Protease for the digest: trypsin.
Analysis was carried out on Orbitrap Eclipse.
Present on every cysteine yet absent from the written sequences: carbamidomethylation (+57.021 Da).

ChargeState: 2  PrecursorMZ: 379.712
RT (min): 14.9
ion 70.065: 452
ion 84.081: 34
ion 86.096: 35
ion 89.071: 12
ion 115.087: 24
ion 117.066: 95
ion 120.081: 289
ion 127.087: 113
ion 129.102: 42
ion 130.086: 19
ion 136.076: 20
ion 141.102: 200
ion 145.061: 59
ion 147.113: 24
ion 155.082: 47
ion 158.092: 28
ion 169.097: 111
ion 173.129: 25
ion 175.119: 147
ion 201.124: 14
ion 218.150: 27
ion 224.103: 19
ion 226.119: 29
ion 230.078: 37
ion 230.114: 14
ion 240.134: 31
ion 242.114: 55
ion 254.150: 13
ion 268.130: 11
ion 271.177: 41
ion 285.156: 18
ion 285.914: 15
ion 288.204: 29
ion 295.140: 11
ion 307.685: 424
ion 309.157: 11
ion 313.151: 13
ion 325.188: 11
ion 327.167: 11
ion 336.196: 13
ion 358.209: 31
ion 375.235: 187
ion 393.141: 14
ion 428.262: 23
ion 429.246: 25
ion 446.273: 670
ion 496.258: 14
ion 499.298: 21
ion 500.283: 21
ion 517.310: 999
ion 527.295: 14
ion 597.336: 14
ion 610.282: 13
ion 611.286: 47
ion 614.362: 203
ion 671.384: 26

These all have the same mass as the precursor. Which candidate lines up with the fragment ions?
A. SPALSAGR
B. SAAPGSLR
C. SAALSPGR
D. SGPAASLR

Pick D, SGPAASLR. How many b and y ions does each candidate match? 3 for A, 7 for B, 4 for C and 12 for D.

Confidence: 0.99
Labelled peaks: 70.065: P immonium | 86.096: L/I immonium | 117.066: a2 | 127.087: internal GP-CO | 141.102: internal PA-CO | 145.061: b2 | 155.082: internal GP | 158.092: y1-NH3 | 169.097: internal PA | 173.129: internal SL-CO | 175.119: y1 | 201.124: internal SL | 224.103: b3-H2O | 226.119: internal GPA | 230.114: internal AAS | 240.134: internal PAA | 242.114: b3 | 271.177: y2-NH3 | 285.156: a4 | 288.204: y2 | 295.140: b4-H2O | 307.685: y6²⁺ | 313.151: b4 | 327.167: internal PAAS | 336.196: y7²⁺ | 358.209: y3-NH3 | 375.235: y3 | 428.262: y4-H2O | 429.246: y4-NH3 | 446.273: y4 | 499.298: y5-H2O | 500.283: y5-NH3 | 517.310: y5 | 597.336: y6-NH3 | 614.362: y6 | 671.384: y7